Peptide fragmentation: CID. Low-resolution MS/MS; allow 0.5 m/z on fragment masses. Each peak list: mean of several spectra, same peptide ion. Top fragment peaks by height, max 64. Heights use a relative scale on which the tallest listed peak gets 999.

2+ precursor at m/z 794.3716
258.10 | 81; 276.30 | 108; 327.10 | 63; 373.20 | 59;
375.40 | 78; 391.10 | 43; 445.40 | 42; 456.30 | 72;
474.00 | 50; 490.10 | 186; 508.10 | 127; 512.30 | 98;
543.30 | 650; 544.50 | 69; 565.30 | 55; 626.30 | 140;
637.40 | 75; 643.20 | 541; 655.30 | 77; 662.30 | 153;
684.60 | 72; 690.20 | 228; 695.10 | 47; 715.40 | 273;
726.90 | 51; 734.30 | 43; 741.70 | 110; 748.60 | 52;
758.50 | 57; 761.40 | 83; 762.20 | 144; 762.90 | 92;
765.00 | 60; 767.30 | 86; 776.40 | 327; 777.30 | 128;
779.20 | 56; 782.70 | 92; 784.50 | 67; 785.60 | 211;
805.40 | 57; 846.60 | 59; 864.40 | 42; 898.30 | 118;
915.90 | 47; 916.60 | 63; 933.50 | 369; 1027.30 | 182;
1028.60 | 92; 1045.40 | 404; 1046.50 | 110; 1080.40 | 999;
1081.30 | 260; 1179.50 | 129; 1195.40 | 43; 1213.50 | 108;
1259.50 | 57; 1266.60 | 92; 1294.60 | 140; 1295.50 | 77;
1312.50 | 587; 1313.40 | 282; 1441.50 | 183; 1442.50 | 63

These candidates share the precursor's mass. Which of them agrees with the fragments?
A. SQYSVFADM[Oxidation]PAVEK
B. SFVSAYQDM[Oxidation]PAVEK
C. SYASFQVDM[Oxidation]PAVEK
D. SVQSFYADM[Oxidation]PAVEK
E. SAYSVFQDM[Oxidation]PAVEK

E
Ion types: b and y; matched: 12 for A, 12 for B, 13 for C, 11 for D and 17 for E.

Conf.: 0.99
Peak assignments: 276.30: y2, 543.30: y5, 690.20: y6, 805.40: y7, 933.50: y8, 1080.40: y9, 1179.50: y10, 1266.60: y11, 715.40: y12++, 508.10: b5, 655.30: b6, 898.30: b8, 1045.40: b9, 1213.50: b11, 1312.50: b12, 1441.50: b13, 258.10: y2-H2O, 391.10: b4-H2O, 490.10: b5-H2O, 637.40: b6-H2O, 1027.30: b9-H2O, 1195.40: b11-H2O, 1294.60: b12-H2O, 785.60: prec-H2O++, 1046.50: b9 iso1, 1081.30: y9 iso1, 1313.40: b12 iso1, 1442.50: b13 iso1